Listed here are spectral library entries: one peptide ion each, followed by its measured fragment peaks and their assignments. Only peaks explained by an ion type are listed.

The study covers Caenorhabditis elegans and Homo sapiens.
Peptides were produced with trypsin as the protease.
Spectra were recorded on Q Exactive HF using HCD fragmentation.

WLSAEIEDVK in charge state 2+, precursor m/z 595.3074
```
272.176(100) [a2]
159.091(94) [imm(W)]
890.446(56) [y8]
86.096(47) [imm(L/I)]
246.181(41) [y2]
147.112(29) [y1]
129.102(27) [y1-H2O]
288.118(26) [int. SAE]
300.171(17) [b2]
84.080(17) [imm(K-NH3)]
130.086(15) [y1-NH3]
490.251(15) [y4]
603.332(13) [y5]
361.206(13) [y3]
401.202(12) [int. LSAE]
358.161(11) [int. IED]
803.410(10) [y7]
159.076(9) [int. SA]
1003.522(8) [y9]
243.133(7) [int. EI]
84.044(7) [imm(E-H2O)]
102.055(6) [imm(E)]
215.139(6) [int. EI-CO]
472.241(5) [y4-H2O]
131.082(5) [int. SA-CO]
```
How sure: 99%

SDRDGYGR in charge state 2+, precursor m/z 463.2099
```
452.224(100) [y4]
175.119(67) [y1]
158.092(58) [y1-NH3]
567.251(55) [y5]
112.087(51) [imm(R-NH3)]
474.192(34) [b4]
203.066(33) [b2]
175.071(28) [a2]
215.114(26) [y2-NH3]
362.179(23) [y6(2+)]
232.140(19) [y2]
136.076(18) [imm(Y)]
694.278(17) [b6]
666.286(16) [a6]
359.165(16) [b3]
706.328(15) [y6-NH3]
751.300(15) [b7]
549.238(14) [y5-H2O]
531.214(11) [b5]
342.141(9) [b3-NH3]
395.203(9) [y3]
88.039(7) [imm(D)]
272.135(6) [int. DR]
353.666(6) [y6-NH3(2+)]
157.108(6) [y1-H2O]
821.346(6) [y7-NH3]
492.221(5) [int. RDGY]
723.307(5) [a7]
454.700(5) [parent-NH3(2+)]
```
How sure: 99%